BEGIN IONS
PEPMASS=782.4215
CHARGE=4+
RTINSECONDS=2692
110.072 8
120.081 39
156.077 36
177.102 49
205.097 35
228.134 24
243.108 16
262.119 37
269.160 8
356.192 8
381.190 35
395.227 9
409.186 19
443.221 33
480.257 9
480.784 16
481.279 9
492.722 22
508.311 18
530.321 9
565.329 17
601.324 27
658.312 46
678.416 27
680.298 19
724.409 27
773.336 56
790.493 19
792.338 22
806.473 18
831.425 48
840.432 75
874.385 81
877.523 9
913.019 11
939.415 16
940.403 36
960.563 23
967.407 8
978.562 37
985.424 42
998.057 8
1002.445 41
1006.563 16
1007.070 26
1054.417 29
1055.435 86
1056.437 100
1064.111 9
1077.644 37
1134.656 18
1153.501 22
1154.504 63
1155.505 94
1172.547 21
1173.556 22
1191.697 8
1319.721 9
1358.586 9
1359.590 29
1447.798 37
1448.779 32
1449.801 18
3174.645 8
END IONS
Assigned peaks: y1 +H 156.077; y2 +L 269.160; y3 +S 356.192; y4 +S 443.221; y6 +SQ 658.312; y7 +D 773.336; y8 +T 874.385; y9 +Q 1002.445; y11 +GI 1172.547; y16++ 840.432; b2 +LN 228.134; b4 +PR 481.279; b7 +PVL 790.493; b8 +S 877.523; b9 +T 978.562; b10 +V 1077.644; b11 +G 1134.656; b12 +G 1191.697; b13 +Q 1319.721; b14 +Q 1447.798; b14++ 724.409; b20++ 1006.563; y9-NH3 985.424; y9-H2O++ 492.722; y16-H2O++ 831.425; b9-H2O 960.563; b9-H2O++ 480.784; b10-H2O++ 530.321; b20-NH3++ 998.057; internal GGQ 243.108; internal PPSL 395.227; internal PPSLI 508.311; internal PPSLIG 565.329; immonium H 110.072; b20++ iso1 1007.070; y11 iso1 1173.556
Peptide call: LNPRPVLSTVGGQQPPSLIGIQTDSQSSLH, 99%
Modified residues: none
Molecular formula: C135H224N40O45
Calculated mass: 3125.6469 Da
Precursor mass error: +3.2 ppm
Intensity explained: 51%
Cleavages seen: 20 of 29
Source protein: REST corepressor 3 (RCOR3, Q9P2K3)
Species: Homo sapiens

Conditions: The sample comes from Homo sapiens. The fragments were produced by HCD.